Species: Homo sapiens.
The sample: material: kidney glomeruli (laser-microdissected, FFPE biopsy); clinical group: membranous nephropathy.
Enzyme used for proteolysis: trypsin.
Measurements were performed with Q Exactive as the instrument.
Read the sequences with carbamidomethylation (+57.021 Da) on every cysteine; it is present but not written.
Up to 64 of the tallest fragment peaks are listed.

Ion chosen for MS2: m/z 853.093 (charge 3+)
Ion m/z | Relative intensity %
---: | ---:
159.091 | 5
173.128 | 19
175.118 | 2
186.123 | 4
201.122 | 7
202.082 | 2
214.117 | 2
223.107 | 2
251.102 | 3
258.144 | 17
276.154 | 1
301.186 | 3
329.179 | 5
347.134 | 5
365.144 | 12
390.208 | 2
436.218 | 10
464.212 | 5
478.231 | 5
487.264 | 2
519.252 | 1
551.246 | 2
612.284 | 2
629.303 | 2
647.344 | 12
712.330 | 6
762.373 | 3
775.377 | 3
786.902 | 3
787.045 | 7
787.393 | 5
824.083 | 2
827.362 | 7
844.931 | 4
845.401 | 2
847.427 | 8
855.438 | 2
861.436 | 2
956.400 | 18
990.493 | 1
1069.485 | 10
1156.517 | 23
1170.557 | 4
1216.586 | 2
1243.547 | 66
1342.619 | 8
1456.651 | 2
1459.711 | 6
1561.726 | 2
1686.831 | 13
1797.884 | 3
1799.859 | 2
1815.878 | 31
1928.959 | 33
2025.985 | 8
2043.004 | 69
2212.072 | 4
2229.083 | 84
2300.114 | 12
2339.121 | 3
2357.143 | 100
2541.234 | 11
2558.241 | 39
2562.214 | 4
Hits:
* SLGAWNLENLRSPEEVDKESQR: 0.99
Molecular formula: C108H173N33O39; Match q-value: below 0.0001; From protein: Nestin (NES, P48681); Protein positions: 894-915; Taxon: Homo sapiens; Neutral mass: 2556.257 Da
Matched peaks: 2357.143: y20+; 2229.083: y18+; 2043.004: y17+; 1928.959: y16+; 1815.878: y15+; 173.128: a2+; 258.144: b3+; 1686.831: y14+; 647.344: y5+; 2300.114: y19+; 2025.985: y17-NH3+; 201.122: b2+; 1459.711: y12+; 329.179: b4+; 159.091: Imm-W; 2212.072: y18-NH3+; 1170.557: y20-NH3++; 786.902: y13++; 1797.884: y15-H2O+; 2339.121: y20-H2O+; 762.373: y6+; 301.186: a4+; 175.118: y1+; 1216.586: y10+; 629.303: b6+; 861.436: y7+; 612.284: b6-NH3+; 390.208: y3+; 824.083: y21+++; 519.252: y4+; 990.493: y8+